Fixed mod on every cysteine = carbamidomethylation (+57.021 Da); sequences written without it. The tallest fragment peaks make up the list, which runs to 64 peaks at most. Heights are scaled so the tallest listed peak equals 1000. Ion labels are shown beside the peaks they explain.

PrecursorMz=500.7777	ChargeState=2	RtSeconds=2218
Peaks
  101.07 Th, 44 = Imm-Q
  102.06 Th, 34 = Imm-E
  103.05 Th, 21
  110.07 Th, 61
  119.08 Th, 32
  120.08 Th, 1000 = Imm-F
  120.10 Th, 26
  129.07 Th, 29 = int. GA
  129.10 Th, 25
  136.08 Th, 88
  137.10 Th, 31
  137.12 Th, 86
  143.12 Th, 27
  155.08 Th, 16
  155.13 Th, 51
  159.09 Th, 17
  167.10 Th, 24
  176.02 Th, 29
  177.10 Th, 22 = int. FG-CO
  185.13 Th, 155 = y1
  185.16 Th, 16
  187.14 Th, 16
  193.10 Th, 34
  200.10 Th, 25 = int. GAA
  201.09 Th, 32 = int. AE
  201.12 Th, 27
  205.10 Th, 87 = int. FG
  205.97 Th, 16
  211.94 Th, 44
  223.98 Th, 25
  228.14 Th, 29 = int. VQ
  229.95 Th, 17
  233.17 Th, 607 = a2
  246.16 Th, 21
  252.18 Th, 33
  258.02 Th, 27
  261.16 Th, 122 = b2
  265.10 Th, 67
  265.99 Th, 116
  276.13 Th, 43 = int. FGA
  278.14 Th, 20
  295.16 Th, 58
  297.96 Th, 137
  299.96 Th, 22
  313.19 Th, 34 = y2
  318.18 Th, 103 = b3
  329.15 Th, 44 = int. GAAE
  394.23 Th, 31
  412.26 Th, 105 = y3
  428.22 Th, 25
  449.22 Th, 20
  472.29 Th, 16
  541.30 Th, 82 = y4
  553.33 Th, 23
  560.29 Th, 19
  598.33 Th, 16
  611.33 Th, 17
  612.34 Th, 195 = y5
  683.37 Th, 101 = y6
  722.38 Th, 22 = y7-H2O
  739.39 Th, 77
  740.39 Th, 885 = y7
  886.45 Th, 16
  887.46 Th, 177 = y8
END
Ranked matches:
1) LFGAAEVQR[+10.0083], 99%
Modified residues: a heavy SILAC label on R9; Molecular formula: C38[13C]6H71N9[15N]4O13; Theoretical neutral mass: 999.5377 Da; Backbone bonds with an ion: 8 of 8; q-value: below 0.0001; Observed mass: 999.541 Da; Stretches of unproven order: none

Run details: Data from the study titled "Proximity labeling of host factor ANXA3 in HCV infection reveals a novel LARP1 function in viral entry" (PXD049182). Sample conditions: organism: Homo sapiens; hepatitis C virus; strain: Huh7.5; material: cell lysate streptavidin pull-down; extract: biotinylated proteins, streptavidin enrichment, in-gel trypsin digest. Protease used: trypsin. Instrument: Q Exactive (fragmentation by HCD).